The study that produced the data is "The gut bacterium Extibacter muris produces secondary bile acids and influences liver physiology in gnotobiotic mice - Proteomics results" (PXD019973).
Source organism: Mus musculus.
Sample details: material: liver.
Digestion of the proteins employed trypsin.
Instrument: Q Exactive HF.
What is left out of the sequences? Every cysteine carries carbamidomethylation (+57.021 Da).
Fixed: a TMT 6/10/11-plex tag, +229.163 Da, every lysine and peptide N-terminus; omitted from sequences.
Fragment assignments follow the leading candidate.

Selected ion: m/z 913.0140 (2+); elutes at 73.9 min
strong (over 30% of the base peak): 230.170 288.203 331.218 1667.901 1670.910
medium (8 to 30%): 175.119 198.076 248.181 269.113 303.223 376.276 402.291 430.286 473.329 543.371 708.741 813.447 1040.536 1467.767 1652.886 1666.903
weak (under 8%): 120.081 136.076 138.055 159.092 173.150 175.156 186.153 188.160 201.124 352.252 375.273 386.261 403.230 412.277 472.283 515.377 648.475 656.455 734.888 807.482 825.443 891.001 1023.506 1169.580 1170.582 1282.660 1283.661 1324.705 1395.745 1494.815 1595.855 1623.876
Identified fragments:
159.092: W immonium
230.170: whole tag
303.223: a1
331.218: b1
376.276: y1
402.291: a2
412.277: b2-H2O
430.286: b2
473.329: y2
515.377: a3
543.371: b3
656.455: b4
807.482: b5
1169.580: y8
1170.582: y8 isotope
1282.660: y9
1283.661: y9 isotope
1395.745: y10
1494.815: y11
Interpretation: TVIIEQSWGSPK with a sodium ion in place of a proton (+21.982 Da); the site is not settled, probability 90%
Taxon: Mus musculus
Observed mass: 1824.013 Da